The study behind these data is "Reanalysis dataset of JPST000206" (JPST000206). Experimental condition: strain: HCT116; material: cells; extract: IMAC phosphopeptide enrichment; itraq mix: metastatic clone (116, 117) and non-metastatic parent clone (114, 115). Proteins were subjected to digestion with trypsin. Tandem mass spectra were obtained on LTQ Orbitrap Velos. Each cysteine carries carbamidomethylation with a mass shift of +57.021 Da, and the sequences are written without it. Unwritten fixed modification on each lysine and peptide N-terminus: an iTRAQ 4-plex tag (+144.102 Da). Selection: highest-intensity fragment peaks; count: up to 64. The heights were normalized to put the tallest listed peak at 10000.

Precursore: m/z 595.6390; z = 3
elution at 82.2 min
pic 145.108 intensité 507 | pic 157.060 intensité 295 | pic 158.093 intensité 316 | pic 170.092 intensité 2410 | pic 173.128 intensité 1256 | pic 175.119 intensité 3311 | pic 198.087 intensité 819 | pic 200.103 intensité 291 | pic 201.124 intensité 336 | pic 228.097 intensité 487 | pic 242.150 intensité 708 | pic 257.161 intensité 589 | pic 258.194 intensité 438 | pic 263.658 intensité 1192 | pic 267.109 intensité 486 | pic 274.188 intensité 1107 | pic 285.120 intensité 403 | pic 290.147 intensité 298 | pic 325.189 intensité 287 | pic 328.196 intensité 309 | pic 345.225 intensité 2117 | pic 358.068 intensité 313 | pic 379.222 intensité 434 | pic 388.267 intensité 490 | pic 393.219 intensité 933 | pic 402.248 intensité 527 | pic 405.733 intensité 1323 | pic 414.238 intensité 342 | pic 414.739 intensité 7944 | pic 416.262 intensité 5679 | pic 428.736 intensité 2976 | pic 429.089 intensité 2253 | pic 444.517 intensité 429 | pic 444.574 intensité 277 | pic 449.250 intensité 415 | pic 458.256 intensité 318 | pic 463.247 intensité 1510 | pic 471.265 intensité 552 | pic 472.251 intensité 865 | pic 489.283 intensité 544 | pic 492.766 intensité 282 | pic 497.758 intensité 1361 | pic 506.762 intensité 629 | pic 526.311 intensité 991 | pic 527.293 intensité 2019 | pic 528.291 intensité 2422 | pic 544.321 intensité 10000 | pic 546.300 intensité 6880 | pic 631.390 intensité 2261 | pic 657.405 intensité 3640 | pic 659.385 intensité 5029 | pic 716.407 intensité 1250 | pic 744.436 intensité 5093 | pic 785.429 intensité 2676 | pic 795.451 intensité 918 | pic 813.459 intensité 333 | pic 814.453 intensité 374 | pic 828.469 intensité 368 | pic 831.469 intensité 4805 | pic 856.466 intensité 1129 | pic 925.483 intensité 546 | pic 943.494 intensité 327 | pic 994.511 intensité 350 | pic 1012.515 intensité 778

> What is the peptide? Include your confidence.
LGSSGLGS[+79.9663]ASSIQAAVR (99%)

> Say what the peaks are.
544.32 y5
546.30 b5
416.26 y4
744.44 y7
659.39 b6
831.47 y8
657.41 y6
175.12 y1
785.43 b8-H3PO4
528.29 b5-H2O
631.39 a6
345.23 y3
527.29 y5-NH3
173.13 internal SI-CO
716.41 b7
856.47 b9-H3PO4
274.19 y2
242.15 internal IQ
257.16 y2-NH3
471.27 b4-H2O
489.28 b4
402.25 b3
145.11 whole tag
258.19 b1
201.12 internal SI
813.46 y8-H2O
943.49 b10-H3PO4
158.09 y1-NH3
328.20 y3-NH3
200.10 internal QA

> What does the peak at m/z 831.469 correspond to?
The ion y8 accounts for m/z 831.469: the last 8 residues (SSIQAAVR), charge 1+.

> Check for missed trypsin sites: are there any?
No, none.

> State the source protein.
E3 ubiquitin-protein ligase HUWE1 (HUWE1, Q7Z6Z7), residues 3750 to 3766.

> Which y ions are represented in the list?
y1, y2, y3, y4, y5, y6, y7 and y8.